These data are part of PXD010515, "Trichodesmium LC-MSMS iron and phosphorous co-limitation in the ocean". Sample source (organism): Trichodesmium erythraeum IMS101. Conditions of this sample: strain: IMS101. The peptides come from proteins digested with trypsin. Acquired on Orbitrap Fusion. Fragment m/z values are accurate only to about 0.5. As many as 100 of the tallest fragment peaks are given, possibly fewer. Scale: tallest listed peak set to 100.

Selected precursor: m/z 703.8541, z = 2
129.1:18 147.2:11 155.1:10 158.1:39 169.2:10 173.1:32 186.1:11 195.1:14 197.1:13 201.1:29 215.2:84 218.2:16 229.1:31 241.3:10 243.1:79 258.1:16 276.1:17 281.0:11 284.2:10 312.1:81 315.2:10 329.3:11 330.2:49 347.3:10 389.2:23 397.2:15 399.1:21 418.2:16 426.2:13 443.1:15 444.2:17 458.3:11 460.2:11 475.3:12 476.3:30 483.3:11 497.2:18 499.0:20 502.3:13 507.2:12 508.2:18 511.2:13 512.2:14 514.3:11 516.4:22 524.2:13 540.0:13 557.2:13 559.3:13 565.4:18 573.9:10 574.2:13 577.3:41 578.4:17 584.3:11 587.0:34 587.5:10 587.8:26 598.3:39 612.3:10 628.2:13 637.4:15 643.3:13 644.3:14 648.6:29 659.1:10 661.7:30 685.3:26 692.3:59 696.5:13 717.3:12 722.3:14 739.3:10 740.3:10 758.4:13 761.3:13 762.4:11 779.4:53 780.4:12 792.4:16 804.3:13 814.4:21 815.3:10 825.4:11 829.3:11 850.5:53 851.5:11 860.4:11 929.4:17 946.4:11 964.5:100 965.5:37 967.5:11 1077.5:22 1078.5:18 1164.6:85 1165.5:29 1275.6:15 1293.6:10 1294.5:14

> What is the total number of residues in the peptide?
The peptide is 13 residues long.

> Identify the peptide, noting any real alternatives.
IESINASDTSIEK (almost certain, 99%)

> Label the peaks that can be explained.
y1-18 129.1, y1 147.2, a2 215.2, b2 243.1, y2 276.1, b3-18 312.1, b3 330.2, y3 389.2, b4 443.1, y4-18 458.3, y4 476.3, b5 557.2, y5-18 559.3, y5 577.3, y5 isotope 578.4, y6 692.3, y7 779.4, y7 isotope 780.4, y8 850.5, y8 isotope 851.5, y9 964.5, y9 isotope 965.5, y10 1077.5, y10 isotope 1078.5, y11 1164.6, y11 isotope 1165.5, y12-18 1275.6, y12 1293.6

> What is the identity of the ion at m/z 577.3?
The peak at m/z 577.3 is assigned to y5, which represents the last 5 residues (TSIEK), charge 1+.

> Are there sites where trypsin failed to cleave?
The peptide contains none.

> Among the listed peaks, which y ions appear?
y1, y2, y3, y4, y5, y6, y7, y8, y9, y10, y11 and y12.